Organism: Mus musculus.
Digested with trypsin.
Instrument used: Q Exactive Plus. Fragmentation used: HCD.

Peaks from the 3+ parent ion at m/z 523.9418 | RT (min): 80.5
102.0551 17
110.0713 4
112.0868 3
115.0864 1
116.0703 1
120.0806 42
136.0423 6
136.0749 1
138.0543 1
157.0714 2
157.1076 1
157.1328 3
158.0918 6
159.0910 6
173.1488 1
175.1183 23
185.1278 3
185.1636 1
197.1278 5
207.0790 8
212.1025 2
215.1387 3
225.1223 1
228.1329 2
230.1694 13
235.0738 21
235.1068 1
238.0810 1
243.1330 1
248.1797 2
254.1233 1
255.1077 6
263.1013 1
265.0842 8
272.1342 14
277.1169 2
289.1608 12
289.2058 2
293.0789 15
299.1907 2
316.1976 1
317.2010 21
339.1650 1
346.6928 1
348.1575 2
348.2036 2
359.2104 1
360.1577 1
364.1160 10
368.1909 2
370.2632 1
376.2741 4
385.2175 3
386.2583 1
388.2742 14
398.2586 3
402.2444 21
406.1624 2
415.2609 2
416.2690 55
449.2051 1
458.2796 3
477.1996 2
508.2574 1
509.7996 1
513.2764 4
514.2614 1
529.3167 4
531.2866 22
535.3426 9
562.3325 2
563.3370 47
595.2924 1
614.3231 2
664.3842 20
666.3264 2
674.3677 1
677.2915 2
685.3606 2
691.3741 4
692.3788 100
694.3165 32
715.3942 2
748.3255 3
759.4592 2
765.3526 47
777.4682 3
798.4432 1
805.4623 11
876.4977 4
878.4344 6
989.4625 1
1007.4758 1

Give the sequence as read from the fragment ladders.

Precursor (3+) at m/z 523.9418: neutral mass 1568.804 Da.

y-ion ladder, read starting at the C-terminus, from H2O plus a proton (19.018):
y1 175.1183: +156.1005 = R
y2 289.1608: +114.0425 = N
y3 402.2444: +113.0836 = L/I
y4 531.2866: +129.0422 = E
y5 694.3165: +163.0299 = M(+31.99)
y6 765.3526: +71.0361 = A
y7 878.4344: +113.0818 = L/I
y8 1007.4758: +129.0414 = E
The gap from the last y ion to the whole peptide (MH+) is 562.34, which corresponds to residues not identified by this step

b ions, from the N-terminus, starting at a proton (1.007):
b1 317.2010: +316.1937 = S with the terminal +229.16
b2 416.2690: +99.0680 = V
b3 563.3370: +147.0680 = F
b4 692.3788: +129.0418 = E
b5 805.4623: +113.0835 = L/I
b6 876.4977: +71.0354 = A

The match is the peptide [TMT6plex]-SVFEIAM[Dioxidation]ELNR. Its calculated mass is 1568.807 Da. The ladders do not distinguish L from I.

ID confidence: 90%
Fragment annotation:
102.0551 imm E
112.0868 imm R-NH3
120.0806 imm F
157.1076 y1-H2O
157.1328 int. IA-CO
158.0918 y1-NH3
175.1183 y1
185.1278 int. IA
207.0790 int. AM[Dioxidation]-CO
215.1387 int. EI-CO
225.1223 int. EI-H2O
228.1329 int. LN
230.1694 intact tag
235.0738 int. AM[Dioxidation]
243.1330 int. EI
265.0842 int. M[Dioxidation]E-CO
272.1342 y2-NH3
277.1169 int. FE
289.1608 y2
289.2058 a1
293.0789 int. M[Dioxidation]E
317.2010 b1
348.1575 int. IAM[Dioxidation]
364.1160 int. AM[Dioxidation]E
385.2175 y3-NH3
388.2742 a2
398.2586 b2-H2O
402.2444 y3
406.1624 int. M[Dioxidation]EL
416.2690 b2
477.1996 int. EIAM[Dioxidation]
513.2764 y4-H2O
514.2614 y4-NH3
531.2866 y4
535.3426 a3
563.3370 b3
664.3842 a4
674.3677 b4-H2O
677.2915 y5-NH3
692.3788 b4
694.3165 y5
748.3255 y6-NH3
765.3526 y6
777.4682 a5
805.4623 b5
876.4977 b6
878.4344 y7
989.4625 y8-H2O
1007.4758 y8